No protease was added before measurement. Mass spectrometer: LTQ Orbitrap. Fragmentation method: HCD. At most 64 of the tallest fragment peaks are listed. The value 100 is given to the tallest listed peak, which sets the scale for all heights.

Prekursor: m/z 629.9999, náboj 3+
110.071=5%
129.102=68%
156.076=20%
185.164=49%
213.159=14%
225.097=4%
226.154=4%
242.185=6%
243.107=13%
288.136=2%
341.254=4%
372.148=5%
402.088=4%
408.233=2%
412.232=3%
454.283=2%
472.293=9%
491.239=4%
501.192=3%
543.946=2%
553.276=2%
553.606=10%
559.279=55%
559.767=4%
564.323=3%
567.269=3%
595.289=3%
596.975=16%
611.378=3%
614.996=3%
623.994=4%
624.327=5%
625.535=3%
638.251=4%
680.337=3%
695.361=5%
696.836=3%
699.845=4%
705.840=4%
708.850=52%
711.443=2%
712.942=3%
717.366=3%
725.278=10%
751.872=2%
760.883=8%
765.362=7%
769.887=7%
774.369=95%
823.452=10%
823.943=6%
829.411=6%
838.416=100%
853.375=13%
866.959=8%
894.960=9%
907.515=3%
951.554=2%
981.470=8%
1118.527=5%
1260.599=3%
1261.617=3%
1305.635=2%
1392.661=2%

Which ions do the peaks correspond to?
156.076 y(1) +H | 243.107 y(2) +S | 372.148 y(3) +E | 501.192 y(4) +E | 638.251 y(5) +H | 725.278 y(6) +S | 853.375 y(7) +K | 981.470 y(8) +K | 491.239 y(8)²⁺ | 1118.527 y(9) +H | 559.767 y(9)²⁺ | 595.289 y(10)²⁺ +A | 1260.599 y(11) +A | 680.337 y(12)²⁺ +V | 708.850 y(13)²⁺ +G | 774.369 y(14)²⁺ +M | 838.416 y(15)²⁺ +K | 559.279 y(15)³⁺ | 894.960 y(16)²⁺ +I | 596.975 y(16)³⁺ | 213.159 b(2) +VI | 341.254 b(3) +K | 472.293 b(4) +M | 907.515 b(9) | 866.959 b(16)²⁺ | 225.097 y(2)-H2O | 699.845 y(13)-H2O²⁺ | 765.362 y(14)-H2O²⁺ | 829.411 y(15)-H2O²⁺ | 454.283 b(4)-H2O | 185.164 a(2) | 623.994 parent-H2O³⁺ | 624.327 parent-NH3³⁺ | 242.185 internal-IK | 288.136 internal-MGV | 408.233 internal-AAHK | 110.071 H immonium | 1261.617 y(11) 13C

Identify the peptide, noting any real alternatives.
* VIKMGVAAHKKSHEESH: 99%